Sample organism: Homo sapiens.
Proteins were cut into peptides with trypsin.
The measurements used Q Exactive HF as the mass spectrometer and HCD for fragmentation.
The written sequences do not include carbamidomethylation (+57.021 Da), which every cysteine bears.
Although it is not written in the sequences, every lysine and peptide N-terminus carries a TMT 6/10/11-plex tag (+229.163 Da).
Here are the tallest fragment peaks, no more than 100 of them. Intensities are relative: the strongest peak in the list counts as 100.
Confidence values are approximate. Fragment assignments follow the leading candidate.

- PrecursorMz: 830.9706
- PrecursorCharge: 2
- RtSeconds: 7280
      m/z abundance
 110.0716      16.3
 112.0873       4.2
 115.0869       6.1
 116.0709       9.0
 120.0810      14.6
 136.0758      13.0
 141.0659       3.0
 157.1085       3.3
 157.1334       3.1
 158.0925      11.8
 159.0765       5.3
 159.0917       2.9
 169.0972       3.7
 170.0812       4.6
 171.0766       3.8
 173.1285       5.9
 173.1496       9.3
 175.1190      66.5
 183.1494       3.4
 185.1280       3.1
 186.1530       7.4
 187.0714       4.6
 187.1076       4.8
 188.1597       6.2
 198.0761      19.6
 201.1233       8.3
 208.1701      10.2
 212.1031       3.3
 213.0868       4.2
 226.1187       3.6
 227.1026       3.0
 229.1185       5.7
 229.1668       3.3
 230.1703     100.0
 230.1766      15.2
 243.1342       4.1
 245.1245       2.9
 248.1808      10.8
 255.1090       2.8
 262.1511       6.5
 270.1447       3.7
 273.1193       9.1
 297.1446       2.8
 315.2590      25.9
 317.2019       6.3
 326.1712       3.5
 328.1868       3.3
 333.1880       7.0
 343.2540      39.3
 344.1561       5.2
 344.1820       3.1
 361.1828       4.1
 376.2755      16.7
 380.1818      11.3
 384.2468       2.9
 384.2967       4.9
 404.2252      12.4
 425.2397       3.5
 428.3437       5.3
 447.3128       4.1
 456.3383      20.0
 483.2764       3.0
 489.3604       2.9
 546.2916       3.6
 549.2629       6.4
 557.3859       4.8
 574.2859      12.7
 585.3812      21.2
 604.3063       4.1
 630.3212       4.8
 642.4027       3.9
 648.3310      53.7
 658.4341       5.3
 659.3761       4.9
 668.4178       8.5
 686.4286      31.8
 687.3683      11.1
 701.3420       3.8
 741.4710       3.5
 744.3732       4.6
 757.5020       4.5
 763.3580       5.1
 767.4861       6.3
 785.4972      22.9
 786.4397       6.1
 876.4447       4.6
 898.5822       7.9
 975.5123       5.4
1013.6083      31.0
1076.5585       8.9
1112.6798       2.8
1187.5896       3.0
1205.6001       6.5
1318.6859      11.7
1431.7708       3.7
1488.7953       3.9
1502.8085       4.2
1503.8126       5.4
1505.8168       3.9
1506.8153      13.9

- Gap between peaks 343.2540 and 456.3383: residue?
  The peaks are 113.0843 apart, matching leucine or isoleucine (L/I) with residue mass 113.0841.

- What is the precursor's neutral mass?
  Neutral mass: 1659.927 Da; formula: (m/z − 1.00728) × 2.

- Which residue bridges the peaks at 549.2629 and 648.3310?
  Between the peaks lies a gap of 99.0681, matching valine (V), for which the residue mass is 99.0684.

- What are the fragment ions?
  y1 +R = 175.1190; y3 +AD = 361.1828; y5 +ST = 549.2629; y6 +V = 648.3310; y7 +D = 763.3580; y8 +I = 876.4447; y9 +V = 975.5123; y10 +T = 1076.5585; y11 +E = 1205.6001; y12 +L = 1318.6859; b1 +L = 343.2540; b2 +L = 456.3383; b3 +E = 585.3812; b4 +T = 686.4286; b5 +V = 785.4972; b6 +I = 898.5822; b7 +D = 1013.6083; b8 +V = 1112.6798; y1-18 = 157.1085; y1-17 = 158.0925; y2-17 = 273.1193; y3-17 = 344.1561; y6-18 = 630.3212; y11-18 = 1187.5896; b4-18 = 668.4178; b5-18 = 767.4861; a1 = 315.2590; a2 = 428.3437; a3 = 557.3859; a4 = 658.4341; a5 = 757.5020; int AD-28 = 159.0765; int VS-18 = 169.0972; int TV-28 = 173.1285; int AD = 187.0714; int VS = 187.1076; int TV = 201.1233; int ID = 229.1185; int LE = 243.1342; int LET-18 = 326.1712; int VID = 328.1868; int LET = 344.1820; immonium R-17 = 112.0873; tag ion = 230.1703

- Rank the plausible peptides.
    LLETVIDVSTADR 99%

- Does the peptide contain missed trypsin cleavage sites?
  None were missed.

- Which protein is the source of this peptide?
  Gem-associated protein 4 (GEMIN4, P57678), residues 457 to 469.

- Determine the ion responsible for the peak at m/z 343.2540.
  m/z 343.2540: b1, the first residue (L), charge 1+.

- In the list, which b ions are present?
  b1, b2, b3, b4, b5, b6, b7 and b8.